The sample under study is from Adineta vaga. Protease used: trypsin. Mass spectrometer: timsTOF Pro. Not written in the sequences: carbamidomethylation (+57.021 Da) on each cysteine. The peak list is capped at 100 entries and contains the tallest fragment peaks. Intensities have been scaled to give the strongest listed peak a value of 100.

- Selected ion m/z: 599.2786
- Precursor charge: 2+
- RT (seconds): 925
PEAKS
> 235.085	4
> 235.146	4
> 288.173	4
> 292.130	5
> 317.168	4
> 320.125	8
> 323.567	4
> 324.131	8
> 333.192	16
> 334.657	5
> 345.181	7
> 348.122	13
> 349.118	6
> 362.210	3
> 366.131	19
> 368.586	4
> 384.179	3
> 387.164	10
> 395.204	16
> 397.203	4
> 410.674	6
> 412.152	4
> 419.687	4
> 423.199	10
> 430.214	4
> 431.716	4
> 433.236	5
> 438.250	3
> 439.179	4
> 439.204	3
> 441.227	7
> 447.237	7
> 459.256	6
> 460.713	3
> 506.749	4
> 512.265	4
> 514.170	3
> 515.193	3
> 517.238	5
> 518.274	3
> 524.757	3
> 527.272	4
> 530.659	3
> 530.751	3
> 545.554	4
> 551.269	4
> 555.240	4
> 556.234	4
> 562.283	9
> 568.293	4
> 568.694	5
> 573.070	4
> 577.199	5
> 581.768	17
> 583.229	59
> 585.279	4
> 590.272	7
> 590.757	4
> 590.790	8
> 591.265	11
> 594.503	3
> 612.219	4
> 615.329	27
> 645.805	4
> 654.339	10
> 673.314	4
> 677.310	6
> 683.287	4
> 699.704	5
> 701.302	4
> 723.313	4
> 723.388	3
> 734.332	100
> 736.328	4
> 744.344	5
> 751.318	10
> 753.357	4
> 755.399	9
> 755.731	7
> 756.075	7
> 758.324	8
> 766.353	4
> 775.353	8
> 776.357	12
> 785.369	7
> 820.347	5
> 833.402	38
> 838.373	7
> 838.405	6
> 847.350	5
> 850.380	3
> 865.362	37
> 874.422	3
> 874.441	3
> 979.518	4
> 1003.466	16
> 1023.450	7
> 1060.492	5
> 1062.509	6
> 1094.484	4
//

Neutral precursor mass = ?
A neutral mass of 1196.543 Da follows from (m/z − 1.00728) × 2.

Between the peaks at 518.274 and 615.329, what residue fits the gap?
The gap amounts to 97.055; the matching residue is proline (P) at residue mass 97.053.

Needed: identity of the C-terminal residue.
Lysine, K.

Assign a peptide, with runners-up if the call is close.
HGEVCPANWK (prob. 99%)

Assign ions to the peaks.
324.131 -> b3, 333.192 -> y2, 395.204 -> a4, 423.199 -> b4, 430.214 -> y3-NH3, 447.237 -> y3, 518.274 -> y4, 530.751 -> y9^2+, 583.229 -> b5, 590.272 -> prec-H2O^2+, 590.757 -> prec-NH3^2+, 615.329 -> y5, 751.318 -> b7, 758.324 -> y6-NH3, 775.353 -> y6, 847.350 -> b8-H2O, 865.362 -> b8, 874.422 -> y7, 1003.466 -> y8, 1060.492 -> y9

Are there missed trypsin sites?
Zero missed sites.